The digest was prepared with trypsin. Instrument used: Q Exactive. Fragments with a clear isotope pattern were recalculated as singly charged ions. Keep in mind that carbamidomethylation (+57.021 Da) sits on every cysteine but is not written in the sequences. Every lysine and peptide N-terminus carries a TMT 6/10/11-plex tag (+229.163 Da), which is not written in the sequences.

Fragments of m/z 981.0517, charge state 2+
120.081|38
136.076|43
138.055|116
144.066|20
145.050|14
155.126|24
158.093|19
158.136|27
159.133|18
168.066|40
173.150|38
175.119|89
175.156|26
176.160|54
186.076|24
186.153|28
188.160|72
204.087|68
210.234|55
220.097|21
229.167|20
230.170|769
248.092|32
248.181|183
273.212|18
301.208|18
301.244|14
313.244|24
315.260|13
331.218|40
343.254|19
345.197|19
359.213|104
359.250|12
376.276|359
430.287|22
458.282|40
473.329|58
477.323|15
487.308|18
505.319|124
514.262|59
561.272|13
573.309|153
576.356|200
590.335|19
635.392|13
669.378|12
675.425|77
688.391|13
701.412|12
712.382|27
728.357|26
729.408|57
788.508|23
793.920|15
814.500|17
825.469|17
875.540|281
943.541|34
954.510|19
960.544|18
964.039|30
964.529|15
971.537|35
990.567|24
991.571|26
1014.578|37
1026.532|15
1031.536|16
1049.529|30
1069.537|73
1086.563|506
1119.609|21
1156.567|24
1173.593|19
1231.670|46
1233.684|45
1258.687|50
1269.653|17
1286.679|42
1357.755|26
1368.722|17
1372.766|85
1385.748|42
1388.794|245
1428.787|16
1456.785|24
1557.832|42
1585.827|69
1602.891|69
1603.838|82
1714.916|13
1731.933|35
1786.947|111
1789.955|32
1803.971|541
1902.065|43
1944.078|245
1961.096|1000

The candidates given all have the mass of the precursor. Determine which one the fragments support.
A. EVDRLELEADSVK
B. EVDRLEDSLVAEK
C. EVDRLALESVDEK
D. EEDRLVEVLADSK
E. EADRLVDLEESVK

B fits best. b and y ions matched in the spectrum: 11 for A, 21 for B, 11 for C, 6 for D and 4 for E.

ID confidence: near certain
Matched peaks: y1 = 376.276; y2 = 505.319; y3 = 576.356; y4 = 675.425; y5 = 788.508; y6 = 875.540; y7 = 990.567; y8 = 1119.609; y10 = 1388.794; y12 = 1602.891; b1 = 359.213; b2 = 458.282; b3 = 573.309; b4 = 729.408; b6 = 971.537; b7 = 1086.563; b8 = 1173.593; b9 = 1286.679; b10 = 1385.748; b11 = 1456.785; b12 = 1585.827; y1-NH3 = 359.250; y2-H2O = 487.308; b4-NH3 = 712.382; b5-NH3 = 825.469; b6-NH3 = 954.510; b7-NH3 = 1069.537; b8-NH3 = 1156.567; b9-NH3 = 1269.653; b10-NH3 = 1368.722; a1 = 331.218; a2 = 430.287; a4 = 701.412; a6 = 943.541; a9 = 1258.687; a10 = 1357.755; a11 = 1428.787; a12 = 1557.832; precursor = 1961.096; internal-DRLE = 514.262; intact tag = 230.170; y7 isotope = 991.571